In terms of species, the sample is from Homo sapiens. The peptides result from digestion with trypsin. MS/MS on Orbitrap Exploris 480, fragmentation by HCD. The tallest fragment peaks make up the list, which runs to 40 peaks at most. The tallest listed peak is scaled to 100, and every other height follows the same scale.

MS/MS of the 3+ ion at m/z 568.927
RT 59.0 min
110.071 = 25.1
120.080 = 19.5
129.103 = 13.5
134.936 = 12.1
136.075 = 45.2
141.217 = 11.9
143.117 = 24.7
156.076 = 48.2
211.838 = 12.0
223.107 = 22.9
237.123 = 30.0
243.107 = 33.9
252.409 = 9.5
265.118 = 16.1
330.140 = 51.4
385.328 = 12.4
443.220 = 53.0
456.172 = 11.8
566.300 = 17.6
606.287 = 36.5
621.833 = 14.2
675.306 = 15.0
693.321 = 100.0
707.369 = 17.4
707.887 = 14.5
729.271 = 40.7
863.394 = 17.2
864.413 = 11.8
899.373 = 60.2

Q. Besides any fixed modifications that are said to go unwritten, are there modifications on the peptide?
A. The answer is no.

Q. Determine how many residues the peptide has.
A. Residue count: 16.

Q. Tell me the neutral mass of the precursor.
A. The neutral mass is 1703.759 Da, from (m/z − 1.00728) × 3.

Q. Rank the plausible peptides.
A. DPDQTDGLGLSYLSSH
Reliability: 0.99
Other contenders: -

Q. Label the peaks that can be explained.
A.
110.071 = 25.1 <immonium H>
120.080 = 19.5 <unknown>
129.103 = 13.5 <unknown>
134.936 = 12.1 <unknown>
136.075 = 45.2 <immonium Y>
141.217 = 11.9 <unknown>
143.117 = 24.7 <unknown>
156.076 = 48.2 <y1>
211.838 = 12.0 <unknown>
223.107 = 22.9 <unknown>
237.123 = 30.0 <unknown>
243.107 = 33.9 <y2>
252.409 = 9.5 <unknown>
265.118 = 16.1 <unknown>
330.140 = 51.4 <y3>
385.328 = 12.4 <unknown>
443.220 = 53.0 <y4>
456.172 = 11.8 <b4>
566.300 = 17.6 <unknown>
606.287 = 36.5 <y5>
621.833 = 14.2 <unknown>
675.306 = 15.0 <y6-18>
693.321 = 100.0 <y6>
707.369 = 17.4 <unknown>
707.887 = 14.5 <unknown>
729.271 = 40.7 <b7>
863.394 = 17.2 <unknown>
864.413 = 11.8 <unknown>
899.373 = 60.2 <b9>

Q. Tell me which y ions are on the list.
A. y1, y2, y3, y4, y5 and y6.

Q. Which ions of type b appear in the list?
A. b4, b7 and b9.

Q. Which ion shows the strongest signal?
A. The annotation at m/z 693.321 is y6, which stands for the last 6 residues (SYLSSH), charge 1+.

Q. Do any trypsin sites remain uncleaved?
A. Missed cleavages: none.